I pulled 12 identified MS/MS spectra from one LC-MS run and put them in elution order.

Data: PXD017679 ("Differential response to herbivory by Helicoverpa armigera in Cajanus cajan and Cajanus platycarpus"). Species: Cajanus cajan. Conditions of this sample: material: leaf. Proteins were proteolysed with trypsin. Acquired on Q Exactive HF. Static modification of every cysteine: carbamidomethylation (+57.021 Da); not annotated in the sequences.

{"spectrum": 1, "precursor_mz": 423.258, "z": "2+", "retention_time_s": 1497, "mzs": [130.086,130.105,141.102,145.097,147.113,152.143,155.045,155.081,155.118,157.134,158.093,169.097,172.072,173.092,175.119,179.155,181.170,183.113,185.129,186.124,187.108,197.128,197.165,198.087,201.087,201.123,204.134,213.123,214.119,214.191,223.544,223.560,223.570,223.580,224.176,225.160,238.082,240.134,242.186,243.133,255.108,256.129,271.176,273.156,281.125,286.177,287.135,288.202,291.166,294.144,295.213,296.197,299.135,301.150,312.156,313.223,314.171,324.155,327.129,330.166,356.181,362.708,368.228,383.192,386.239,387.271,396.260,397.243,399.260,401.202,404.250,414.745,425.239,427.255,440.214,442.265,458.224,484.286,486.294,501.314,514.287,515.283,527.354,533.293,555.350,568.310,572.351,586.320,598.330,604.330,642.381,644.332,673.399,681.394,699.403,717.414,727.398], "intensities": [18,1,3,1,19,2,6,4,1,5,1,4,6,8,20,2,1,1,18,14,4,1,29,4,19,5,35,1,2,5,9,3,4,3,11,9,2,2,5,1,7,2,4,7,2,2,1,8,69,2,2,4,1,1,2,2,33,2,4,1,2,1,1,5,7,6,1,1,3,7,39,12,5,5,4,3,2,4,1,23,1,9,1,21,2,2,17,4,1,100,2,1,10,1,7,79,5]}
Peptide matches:
1. KLAELSGK (0.99)
Bonds covered: 7 of 7
Stretches of unproven order: none
Fragment matches: 130.086 y1-NH3+ | 147.113 y1+ | 157.134 internal-LA-CO | 173.092 internal-AE-CO | 183.113 internal-LS-H2O | 185.129 internal-LA | 186.124 y2-H2O+ | 187.108 y2-NH3+ | 201.087 internal-AE | 201.123 internal-LS | 204.134 y2+ | 213.123 b4-NH3++ | 214.191 a2+ | 224.176 b2-H2O+ | 225.160 b2-NH3+ | 242.186 b2+ | 243.133 internal-EL | 273.156 y3-H2O+ | 291.166 y3+ | 295.213 b3-H2O+ | 296.197 b3-NH3+ | 312.156 internal-ELS-H2O | 313.223 b3+ | 314.171 internal-LAE | 330.166 internal-ELS | 386.239 y4-H2O+ | 401.202 internal-AELS | 404.250 y4+ | 414.745 precursor-NH3++ | 425.239 b4-NH3+ | 427.255 internal-LAEL | 442.265 b4+ | 515.283 y5-H2O+ | 527.354 a5+ | 533.293 y5+ | 555.350 b5+ | 586.320 y6-H2O+ | 604.330 y6+ | 642.381 b6+ | 681.394 b7-H2O+ | 699.403 b7+ | 717.414 y7+
Probably mixed in: GNTANVIR (2+), giving 172.072 b2+ | 175.119 y1+ | 288.202 y2+ | 387.271 y3+ | 501.314 y4+ | 572.351 y5+ | 673.399 y6+

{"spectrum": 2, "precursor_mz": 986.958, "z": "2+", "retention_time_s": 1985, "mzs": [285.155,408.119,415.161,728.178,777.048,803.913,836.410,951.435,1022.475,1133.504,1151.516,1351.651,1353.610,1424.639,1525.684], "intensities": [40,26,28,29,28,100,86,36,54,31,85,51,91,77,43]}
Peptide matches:
1. VANYTATTEADSGTSGQTAK (0.90)
Bonds covered: 8 of 19
Stretches of unproven order: V1-N3, S12-K20
Fragment matches: 285.155 b3+ | 836.410 y9+ | 951.435 b9+ | 1022.475 b10+ | 1133.504 y12-H2O+ | 1151.516 y12+ | 1353.610 y14+ | 1424.639 y15+ | 1525.684 y16+

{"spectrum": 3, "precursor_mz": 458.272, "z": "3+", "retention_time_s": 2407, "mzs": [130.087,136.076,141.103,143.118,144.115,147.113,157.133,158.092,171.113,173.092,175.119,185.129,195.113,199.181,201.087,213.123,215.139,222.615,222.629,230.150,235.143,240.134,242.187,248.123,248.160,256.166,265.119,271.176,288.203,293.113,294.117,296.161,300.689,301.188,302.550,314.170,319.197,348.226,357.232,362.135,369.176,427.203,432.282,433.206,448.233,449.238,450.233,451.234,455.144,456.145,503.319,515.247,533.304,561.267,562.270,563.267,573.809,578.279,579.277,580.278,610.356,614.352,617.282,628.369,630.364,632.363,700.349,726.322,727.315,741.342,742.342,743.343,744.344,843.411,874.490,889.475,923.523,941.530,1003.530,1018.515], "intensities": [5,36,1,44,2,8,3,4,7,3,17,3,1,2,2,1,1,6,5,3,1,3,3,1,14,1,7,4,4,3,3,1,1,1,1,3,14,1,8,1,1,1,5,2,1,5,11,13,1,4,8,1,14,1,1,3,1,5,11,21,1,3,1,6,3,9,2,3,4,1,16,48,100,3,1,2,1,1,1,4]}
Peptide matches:
1. LKKEEIEAIATK (0.99)
Bonds covered: 11 of 11
Stretches of unproven order: none
Fragment matches: 130.087 y1-NH3+ | 147.113 y1+ | 230.150 y2-H2O+ | 242.187 b2+ | 248.160 y2+ | 301.188 y3-H2O+ | 319.197 y3+ | 432.282 y4+ | 503.319 y5+ | 610.356 b5-H2O+ | 614.352 y6-H2O+ | 628.369 b5+ | 630.364 y11++ | 632.363 y6+ | 874.490 y8+ | 923.523 b8-H2O+ | 941.530 b8+ | 1003.530 y9+

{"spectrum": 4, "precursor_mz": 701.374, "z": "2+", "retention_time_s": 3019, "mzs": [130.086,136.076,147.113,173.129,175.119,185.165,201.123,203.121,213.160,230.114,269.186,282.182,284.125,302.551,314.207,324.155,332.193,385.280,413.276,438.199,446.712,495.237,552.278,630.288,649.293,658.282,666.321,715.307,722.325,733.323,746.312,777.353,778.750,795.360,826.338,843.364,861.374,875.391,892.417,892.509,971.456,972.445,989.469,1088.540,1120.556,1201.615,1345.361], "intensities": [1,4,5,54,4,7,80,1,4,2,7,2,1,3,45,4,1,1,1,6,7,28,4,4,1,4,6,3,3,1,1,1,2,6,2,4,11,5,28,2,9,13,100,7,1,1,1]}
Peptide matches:
1. TVIVPPENGYGQK (0.99)
Bonds covered: 9 of 12
Stretches of unproven order: T1-V2, G9-Y10, G11-Q12
Fragment matches: 130.086 y1-NH3+ | 136.076 Imm-Y | 147.113 y1+ | 173.129 a2+ | 185.165 internal-VI-CO | 201.123 b2+ | 213.160 internal-VI | 314.207 b3+ | 324.155 internal-PPE | 332.193 y3+ | 385.280 a4+ | 413.276 b4+ | 438.199 y8-NH3++ | 446.712 y8++ | 495.237 y9++ | 552.278 y5+ | 649.293 y6-NH3+ | 658.282 internal-PPENGY | 666.321 y6+ | 777.353 y7-H2O+ | 795.360 y7+ | 875.391 y8-NH3+ | 892.417 y8+ | 971.456 y9-H2O+ | 972.445 y9-NH3+ | 989.469 y9+ | 1088.540 y10+ | 1201.615 y11+

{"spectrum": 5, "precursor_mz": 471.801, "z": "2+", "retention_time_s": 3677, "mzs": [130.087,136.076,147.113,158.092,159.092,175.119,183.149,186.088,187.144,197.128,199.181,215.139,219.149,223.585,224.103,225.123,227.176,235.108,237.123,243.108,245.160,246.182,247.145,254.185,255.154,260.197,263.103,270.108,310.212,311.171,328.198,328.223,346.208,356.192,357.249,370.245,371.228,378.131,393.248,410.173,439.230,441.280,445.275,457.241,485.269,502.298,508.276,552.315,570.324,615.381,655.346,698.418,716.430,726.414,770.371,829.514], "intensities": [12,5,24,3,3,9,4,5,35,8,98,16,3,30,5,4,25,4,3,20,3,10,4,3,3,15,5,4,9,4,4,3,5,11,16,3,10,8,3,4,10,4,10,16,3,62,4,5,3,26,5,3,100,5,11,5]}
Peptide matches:
1. LITLGGQIK (0.99)
Bonds covered: 7 of 8
Stretches of unproven order: G6-Q7
Fragment matches: 130.087 y1-NH3+ | 147.113 y1+ | 158.092 internal-GQ-CO | 186.088 internal-GQ | 187.144 internal-IT-CO | 197.128 internal-IT-H2O | 199.181 a2+ | 215.139 internal-IT | 227.176 b2+ | 243.108 internal-GGQ | 260.197 y2+ | 310.212 b3-H2O+ | 328.223 b3+ | 356.192 internal-LGGQ | 370.245 y3-H2O+ | 371.228 y3-NH3+ | 445.275 y4+ | 485.269 y5-NH3+ | 502.298 y5+ | 615.381 y6+ | 698.418 y7-H2O+ | 716.430 y7+ | 829.514 y8+

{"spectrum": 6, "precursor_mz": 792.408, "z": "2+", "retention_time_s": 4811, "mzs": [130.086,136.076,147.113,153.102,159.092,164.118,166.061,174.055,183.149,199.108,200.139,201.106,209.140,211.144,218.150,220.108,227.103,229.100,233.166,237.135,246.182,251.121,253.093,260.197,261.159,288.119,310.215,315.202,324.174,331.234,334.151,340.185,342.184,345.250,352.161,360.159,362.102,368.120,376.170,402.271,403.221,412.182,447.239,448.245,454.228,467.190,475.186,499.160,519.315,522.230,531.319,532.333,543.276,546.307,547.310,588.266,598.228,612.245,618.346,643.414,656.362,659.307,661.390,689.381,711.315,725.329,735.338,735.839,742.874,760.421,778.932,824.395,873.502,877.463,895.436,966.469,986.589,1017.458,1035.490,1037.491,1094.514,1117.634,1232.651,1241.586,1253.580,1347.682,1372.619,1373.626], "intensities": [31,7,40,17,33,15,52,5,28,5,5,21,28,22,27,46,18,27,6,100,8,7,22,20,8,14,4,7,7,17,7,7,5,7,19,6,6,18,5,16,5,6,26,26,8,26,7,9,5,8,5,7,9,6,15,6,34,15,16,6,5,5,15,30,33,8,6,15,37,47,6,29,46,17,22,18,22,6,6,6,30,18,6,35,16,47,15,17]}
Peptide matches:
1. VHDDMLLAASEALAK (0.99)
Bonds covered: 14 of 14
Stretches of unproven order: none
Fragment matches: 130.086 y1-NH3+ | 147.113 y1+ | 200.139 y2-H2O+ | 209.140 a2+ | 218.150 y2+ | 237.135 b2+ | 253.093 internal-HD | 288.119 internal-ASE | 331.234 y3+ | 334.151 b3-H2O+ | 352.161 b3+ | 360.159 internal-DML | 362.102 internal-DDM | 368.120 internal-HDD | 402.271 y4+ | 467.190 b4+ | 475.186 internal-DDML | 499.160 internal-HDDM | 531.319 y5+ | 598.228 b5+ | 618.346 y6+ | 689.381 y7+ | 711.315 b6+ | 742.874 y14++ | 760.421 y8+ | 824.395 b7+ | 873.502 y9+ | 895.436 b8+ | 966.469 b9+ | 986.589 y10+ | 1035.490 b10-H2O+ | 1117.634 y11+ | 1232.651 y12+ | 1253.580 b12+ | 1347.682 y13+
Probably mixed in: LPMFGCTDSSQVLK (2+), giving 211.144 b2+ | 260.197 y2+ | 342.184 b3+ | 661.390 y6+ | 877.463 y8+ | 1037.491 y9+ | 1094.514 y10+ | 1241.586 y11+ | 1372.619 y12+

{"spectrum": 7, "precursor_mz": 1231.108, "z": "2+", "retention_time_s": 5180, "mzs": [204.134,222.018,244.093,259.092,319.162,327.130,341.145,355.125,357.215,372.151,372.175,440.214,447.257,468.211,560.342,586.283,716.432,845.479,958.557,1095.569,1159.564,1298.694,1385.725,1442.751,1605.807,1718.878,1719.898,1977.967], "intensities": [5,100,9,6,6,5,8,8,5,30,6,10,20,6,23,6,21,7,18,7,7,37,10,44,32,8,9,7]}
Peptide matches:
1. AGNEIEELYGSPQDIEGVIKDGK (0.99)
Bonds covered: 13 of 22
Stretches of unproven order: A1-E4, I5-E7, P12-D14, G17-V18, G22-K23
Fragment matches: 204.134 y2+ | 244.093 internal-NE | 259.092 internal-EE | 319.162 y3+ | 341.145 internal-PQD | 355.125 b4-NH3+ | 357.215 internal-IKD | 372.151 b4+ | 372.175 internal-EIE | 447.257 y4+ | 468.211 b5-NH3+ | 560.342 y5+ | 716.432 y7+ | 845.479 y8+ | 958.557 y9+ | 1298.694 y12+ | 1385.725 y13+ | 1442.751 y14+ | 1605.807 y15+ | 1718.878 y16+

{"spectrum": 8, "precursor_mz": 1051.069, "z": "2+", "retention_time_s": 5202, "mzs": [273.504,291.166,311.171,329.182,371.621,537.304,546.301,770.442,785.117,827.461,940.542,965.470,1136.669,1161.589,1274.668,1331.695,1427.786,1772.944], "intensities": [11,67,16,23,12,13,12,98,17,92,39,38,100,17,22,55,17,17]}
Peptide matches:
1. KAEPFTGSFPVLGPPTAISGK (0.90)
Bonds covered: 7 of 20
Stretches of unproven order: K1-E3, P4-T6, G7-F9, P10-V11, P14-I18, S19-K21
Fragment matches: 291.166 y3+ | 311.171 b3-H2O+ | 329.182 b3+ | 770.442 y8+ | 827.461 y9+ | 940.542 y10+ | 965.470 b9+ | 1136.669 y12+ | 1161.589 b11+ | 1274.668 b12+ | 1331.695 b13+ | 1427.786 y15+ | 1772.944 y18+

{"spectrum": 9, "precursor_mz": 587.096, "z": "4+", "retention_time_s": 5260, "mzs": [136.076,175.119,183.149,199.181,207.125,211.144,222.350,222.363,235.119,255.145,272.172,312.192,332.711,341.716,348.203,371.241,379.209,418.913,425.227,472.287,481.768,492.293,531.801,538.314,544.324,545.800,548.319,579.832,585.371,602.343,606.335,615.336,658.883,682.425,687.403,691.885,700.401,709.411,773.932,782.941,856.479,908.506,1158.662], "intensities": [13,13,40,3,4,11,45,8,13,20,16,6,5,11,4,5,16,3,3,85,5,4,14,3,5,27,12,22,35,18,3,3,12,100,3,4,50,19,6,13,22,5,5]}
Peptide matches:
1. LQHLNLHPHLITFVPITVPR (0.99)
Bonds covered: 15 of 19
Stretches of unproven order: L1-H3, L6-H7, P8-H9
Fragment matches: 175.119 y1+ | 183.149 internal-PI-CO | 207.125 internal-HP-CO | 211.144 internal-PI | 235.119 internal-HP | 255.145 y2-NH3+ | 272.172 y2+ | 312.192 internal-PIT | 332.711 y6-H2O++ | 341.716 y6++ | 348.203 internal-LHP | 371.241 y3+ | 379.209 b3+ | 472.287 y4+ | 492.293 b4+ | 545.800 b9++ | 585.371 y5+ | 602.343 b10++ | 606.335 b5+ | 658.883 b11++ | 682.425 y6+ | 700.401 b12-H2O++ | 709.411 b12++ | 773.932 b13-H2O++ | 782.941 b13++ | 856.479 b7+

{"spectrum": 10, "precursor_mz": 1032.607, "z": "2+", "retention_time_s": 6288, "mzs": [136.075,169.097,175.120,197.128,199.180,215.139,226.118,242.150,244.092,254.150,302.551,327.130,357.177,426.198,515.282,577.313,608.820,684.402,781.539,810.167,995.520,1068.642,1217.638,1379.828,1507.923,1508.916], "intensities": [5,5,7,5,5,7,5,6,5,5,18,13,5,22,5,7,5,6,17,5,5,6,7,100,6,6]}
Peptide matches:
1. GDATVLKPTLLTAVPAILDR (0.90)
Bonds covered: 6 of 19
Stretches of unproven order: G1-A3, T4-L6, P8-L10, L11-V14, P15-D19
Fragment matches: 169.097 internal-PA | 175.120 y1+ | 197.128 internal-VP | 215.139 internal-TL | 244.092 b3+ | 327.130 b4-H2O+ | 426.198 b5-H2O+ | 684.402 y6+ | 1068.642 y10+ | 1379.828 y13+ | 1507.923 y14+ | 1508.916 y14+ M+1

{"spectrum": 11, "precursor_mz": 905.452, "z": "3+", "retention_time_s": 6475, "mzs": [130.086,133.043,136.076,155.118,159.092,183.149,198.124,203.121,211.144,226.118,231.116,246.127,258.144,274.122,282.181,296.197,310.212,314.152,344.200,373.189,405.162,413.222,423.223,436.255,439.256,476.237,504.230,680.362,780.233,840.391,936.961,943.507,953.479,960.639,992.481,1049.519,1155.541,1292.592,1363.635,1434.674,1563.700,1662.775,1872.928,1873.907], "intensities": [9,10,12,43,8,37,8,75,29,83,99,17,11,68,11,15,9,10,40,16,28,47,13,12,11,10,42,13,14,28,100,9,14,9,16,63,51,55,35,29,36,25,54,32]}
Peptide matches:
1. VMLCIPQPIVEAAHSDICGSLFEK (0.99)
Bonds covered: 15 of 23
Stretches of unproven order: V1-M2, P6-Q7, P8-I9, S15-D16, G19-L21, F22-K24
Fragment matches: 130.086 y1-NH3+ | 133.043 Imm-C(cam) | 183.149 internal-IP-CO | 198.124 internal-PQ-CO | 203.121 a2+ | 211.144 internal-IP | 226.118 internal-PQ | 231.116 b2+ | 246.127 internal-LC-CO | 258.144 y2-H2O+ | 274.122 internal-LC | 310.212 internal-PIV | 344.200 b3+ | 405.162 internal-MLC | 423.223 y3+ | 436.255 internal-IPQP | 439.256 internal-PIVE | 476.237 a4+ | 504.230 b4+ | 680.362 y6+ | 840.391 y7+ | 936.961 y17++ | 953.479 y8+ | 992.481 y18-NH3++ | 1049.519 y19++ | 1155.541 y10+ | 1292.592 y11+ | 1363.635 y12+ | 1434.674 y13+ | 1563.700 y14+ | 1662.775 y15+ | 1872.928 y17+

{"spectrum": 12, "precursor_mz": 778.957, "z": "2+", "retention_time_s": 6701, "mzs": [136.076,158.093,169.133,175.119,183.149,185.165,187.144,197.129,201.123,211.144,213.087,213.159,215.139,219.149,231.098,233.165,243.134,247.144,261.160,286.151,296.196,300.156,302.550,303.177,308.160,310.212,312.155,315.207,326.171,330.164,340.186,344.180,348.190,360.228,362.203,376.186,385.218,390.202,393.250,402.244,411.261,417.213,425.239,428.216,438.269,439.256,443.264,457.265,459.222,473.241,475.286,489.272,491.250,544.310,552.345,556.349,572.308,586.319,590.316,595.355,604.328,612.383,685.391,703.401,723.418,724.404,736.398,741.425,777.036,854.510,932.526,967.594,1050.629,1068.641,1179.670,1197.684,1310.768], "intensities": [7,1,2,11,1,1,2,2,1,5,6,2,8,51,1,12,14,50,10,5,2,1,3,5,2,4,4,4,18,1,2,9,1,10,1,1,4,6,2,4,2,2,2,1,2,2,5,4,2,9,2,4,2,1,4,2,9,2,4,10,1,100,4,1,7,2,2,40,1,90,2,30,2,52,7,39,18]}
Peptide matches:
1. VFIETILEPLVQR (0.99)
Bonds covered: 10 of 12
Stretches of unproven order: V1-F2, P9-L10
Fragment matches: 158.093 y1-NH3+ | 175.119 y1+ | 183.149 internal-PL-CO | 185.165 internal-LV-CO | 187.144 internal-TI-CO | 197.129 internal-TI-H2O | 211.144 internal-PL | 213.087 internal-ET-H2O | 213.159 internal-LV | 215.139 internal-TI | 219.149 a2+ | 231.098 internal-ET | 233.165 internal-FI-CO | 243.134 internal-IE | 247.144 b2+ | 261.160 internal-FI | 286.151 y2-NH3+ | 303.177 y2+ | 310.212 internal-PLV | 326.171 internal-IET-H2O | 340.186 internal-LEP | 344.180 internal-IET | 360.228 b3+ | 385.218 y3-NH3+ | 390.202 internal-FIE | 402.244 y3+ | 438.269 internal-PLVQ | 439.256 internal-EPLV | 457.265 internal-IETI | 489.272 b4+ | 491.250 internal-FIET | 572.308 b5-H2O+ | 590.316 b5+ | 595.355 y5-NH3+ | 612.383 y5+ | 685.391 b6-H2O+ | 703.401 b6+ | 723.418 y6-H2O+ | 724.404 y6-NH3+ | 741.425 y6+ | 854.510 y7+ | 967.594 y8+ | 1050.629 y9-H2O+ | 1068.641 y9+ | 1179.670 y10-H2O+ | 1197.684 y10+ | 1310.768 y11+